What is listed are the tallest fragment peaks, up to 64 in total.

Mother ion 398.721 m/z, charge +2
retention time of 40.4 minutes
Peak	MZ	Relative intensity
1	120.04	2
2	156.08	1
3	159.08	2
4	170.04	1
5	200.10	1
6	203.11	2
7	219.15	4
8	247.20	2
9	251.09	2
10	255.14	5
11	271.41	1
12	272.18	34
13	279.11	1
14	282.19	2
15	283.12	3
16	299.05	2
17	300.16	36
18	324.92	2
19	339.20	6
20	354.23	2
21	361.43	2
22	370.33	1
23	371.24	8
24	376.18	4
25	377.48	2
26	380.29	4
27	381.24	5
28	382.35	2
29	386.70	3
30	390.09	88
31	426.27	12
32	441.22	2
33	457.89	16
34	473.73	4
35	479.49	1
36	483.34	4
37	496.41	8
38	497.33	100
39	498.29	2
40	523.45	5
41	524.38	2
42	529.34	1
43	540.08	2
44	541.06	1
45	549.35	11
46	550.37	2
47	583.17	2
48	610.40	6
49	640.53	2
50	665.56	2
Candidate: WLASGPR(+10)
Confidence: 99%
Close rivals: nothing close
PTMs: a heavy SILAC label on R7
Formula: C30[13C]6H55N7[15N]4O9
Theoretical neutral mass: 795.4267 Da
Explained intensity: 70%
Backbone bonds with an ion: 4 of 6
Explained peaks: 339.20 is y3, 426.27 is y4, 497.33 is y5, 610.40 is y6, 300.16 is b2, 371.24 is b3, 272.18 is a2, 390.09 is precursor-H2O 2+, 498.29 is y5 M+1

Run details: This sample is of Staphylococcus aureus subsp. aureus str. Newman origin. Proteolysis was carried out with trypsin. Note that fragmentation was by CID. Fragment m/z values are accurate only to about 0.5.